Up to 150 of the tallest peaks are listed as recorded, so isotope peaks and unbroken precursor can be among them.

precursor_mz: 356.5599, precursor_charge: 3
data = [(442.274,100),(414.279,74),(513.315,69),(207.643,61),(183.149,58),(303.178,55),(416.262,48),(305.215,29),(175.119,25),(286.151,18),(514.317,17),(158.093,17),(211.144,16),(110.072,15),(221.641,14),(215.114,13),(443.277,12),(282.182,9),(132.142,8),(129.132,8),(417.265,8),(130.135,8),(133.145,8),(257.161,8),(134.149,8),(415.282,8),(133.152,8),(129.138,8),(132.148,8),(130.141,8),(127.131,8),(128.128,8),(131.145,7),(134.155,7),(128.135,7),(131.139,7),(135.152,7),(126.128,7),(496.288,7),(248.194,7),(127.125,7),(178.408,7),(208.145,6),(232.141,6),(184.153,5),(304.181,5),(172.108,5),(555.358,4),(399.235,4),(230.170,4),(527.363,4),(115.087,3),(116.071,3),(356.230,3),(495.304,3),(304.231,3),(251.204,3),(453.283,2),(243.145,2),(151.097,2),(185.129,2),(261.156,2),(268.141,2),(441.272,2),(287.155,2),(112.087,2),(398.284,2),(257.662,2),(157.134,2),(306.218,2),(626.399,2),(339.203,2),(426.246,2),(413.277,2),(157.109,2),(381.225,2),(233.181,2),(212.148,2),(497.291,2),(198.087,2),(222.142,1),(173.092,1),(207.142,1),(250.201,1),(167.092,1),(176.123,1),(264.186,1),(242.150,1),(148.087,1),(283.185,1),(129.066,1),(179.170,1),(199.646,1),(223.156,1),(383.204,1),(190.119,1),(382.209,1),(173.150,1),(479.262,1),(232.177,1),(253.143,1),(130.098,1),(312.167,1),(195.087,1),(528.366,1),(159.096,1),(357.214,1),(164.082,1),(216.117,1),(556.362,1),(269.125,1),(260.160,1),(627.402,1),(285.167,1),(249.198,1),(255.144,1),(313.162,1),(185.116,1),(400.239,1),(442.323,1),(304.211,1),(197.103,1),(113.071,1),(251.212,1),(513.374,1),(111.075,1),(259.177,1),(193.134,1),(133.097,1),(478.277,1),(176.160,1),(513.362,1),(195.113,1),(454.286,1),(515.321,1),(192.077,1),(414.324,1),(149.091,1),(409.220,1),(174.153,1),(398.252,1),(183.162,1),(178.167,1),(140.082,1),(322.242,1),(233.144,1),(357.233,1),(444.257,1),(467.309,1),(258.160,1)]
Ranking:
#1 (+304.21)-HIPIAGR, 50%
#2 (+304.21)-HLPLAGR, 50%
The I/L forms fit the peaks equally well.
Annotation (top candidate): 175.12 [y1], 232.14 [y2], 303.18 [y3], 416.26 [y4], 513.32 [y5], 257.16 [y5 2+], 626.40 [y6], 442.27 [b1], 221.64 [b1 2+], 555.36 [b2], 157.11 [y1-H2O], 158.09 [y1-NH3], 215.11 [y2-NH3], 285.17 [y3-H2O], 286.15 [y3-NH3], 398.25 [y4-H2O], 399.24 [y4-NH3], 496.29 [y5-NH3], 414.28 [a1], 527.36 [a2], 129.07 [internal-AG], 157.13 [internal-IA-CO], 183.15 [internal-IP-CO], 185.13 [internal-IA], 211.14 [internal-IP], 242.15 [internal-IAG], 282.18 [internal-PIA], 339.20 [internal-PIAG], 110.07 [Imm-H], 112.09 [Imm-R-NH3], 305.22 [intact tag], 126.13 [reporter], 127.13 [reporter], 127.13 [reporter], 128.13 [reporter], 128.14 [reporter], 129.13 [reporter], 129.14 [reporter], 130.14 [reporter], 130.14 [reporter], 131.14 [reporter], 131.15 [reporter], 132.14 [reporter], 132.15 [reporter], 133.15 [reporter], 133.15 [reporter], 134.15 [reporter], 134.16 [reporter], 135.15 [reporter], 111.08 [Imm-H iso1], 159.10 [y1-NH3 iso1], 176.12 [y1 iso1], 184.15 [internal-IP-CO iso1], 212.15 [internal-IP iso1], 216.12 [y2-NH3 iso1], 222.14 [b1 2+ iso1], 233.14 [y2 iso1], 257.66 [y5 2+ iso1], 283.19 [internal-PIA iso1], 287.16 [y3-NH3 iso1], 304.18 [y3 iso1], 306.22 [intact tag iso1], 400.24 [y4-NH3 iso1], 415.28 [a1 iso1], 417.27 [y4 iso1], 443.28 [b1 iso1], 497.29 [y5-NH3 iso1], 514.32 [y5 iso1], 515.32 [y5 iso2], 528.37 [a2 iso1], 556.36 [b2 iso1], 627.40 [y6 iso1]

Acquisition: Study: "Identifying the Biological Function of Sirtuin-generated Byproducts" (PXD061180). The analysed material came from Homo sapiens. Recorded for this sample: strain: HCT116; material: cell lysate; extract: soluble fraction after 48-58 °C heat gradient; multiplexed treatments: water control, O-acetyl-ADP-ribose, ADP-ribose, nicotinamide, NAD, AMP (1 mM each). Cleavage enzyme: trypsin. The mass spectrometer used was Orbitrap Fusion Lumos, with HCD as the fragmentation method.